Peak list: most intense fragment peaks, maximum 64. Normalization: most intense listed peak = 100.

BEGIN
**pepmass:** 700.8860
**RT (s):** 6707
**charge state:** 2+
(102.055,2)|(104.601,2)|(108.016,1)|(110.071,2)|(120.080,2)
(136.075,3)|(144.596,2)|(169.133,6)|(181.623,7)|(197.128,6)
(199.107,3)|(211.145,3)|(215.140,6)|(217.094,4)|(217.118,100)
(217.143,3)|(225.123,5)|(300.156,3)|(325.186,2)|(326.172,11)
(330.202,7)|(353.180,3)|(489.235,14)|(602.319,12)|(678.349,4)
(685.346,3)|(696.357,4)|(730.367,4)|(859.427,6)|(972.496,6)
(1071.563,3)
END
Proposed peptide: ELGAPVEYIVLPT (firm, 99%)
Mods: none; Elemental formula: C66H105N13O20; Calculated mass: 1399.7599 Da; Precursor mass error: -1.7 ppm; Bonds covered: 6 of 12; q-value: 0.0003; Order not fixed by the main ion series: E1-G3, A4-E7, P12-T13
Peak labels: a1 = 102.055; Imm-Y = 136.075; int PV-CO = 169.133; int PV = 197.128; y2-H2O = 199.107; int LP = 211.145; a2 = 215.140; y2 = 217.118; b2-H2O = 225.123; b3 = 300.156; int GAPV = 325.186; int PVE = 326.172; y3 = 330.202; b4-H2O = 353.180; int PVEY = 489.235; int PVEYI = 602.319; b7-H2O = 678.349; b7 = 696.357; b8 = 859.427; b9 = 972.496; b10 = 1071.563

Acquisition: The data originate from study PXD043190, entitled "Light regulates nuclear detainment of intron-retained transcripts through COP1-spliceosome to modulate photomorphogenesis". Material from Arabidopsis thaliana was analysed. Recorded for this sample: genotype: DCS2 overexpression (YFP tag); treatment: immunoprecipitation bait DCS2 (YFP tag). The protease here was trypsin. Acquisition details: instrument Orbitrap Fusion, fragmentation HCD.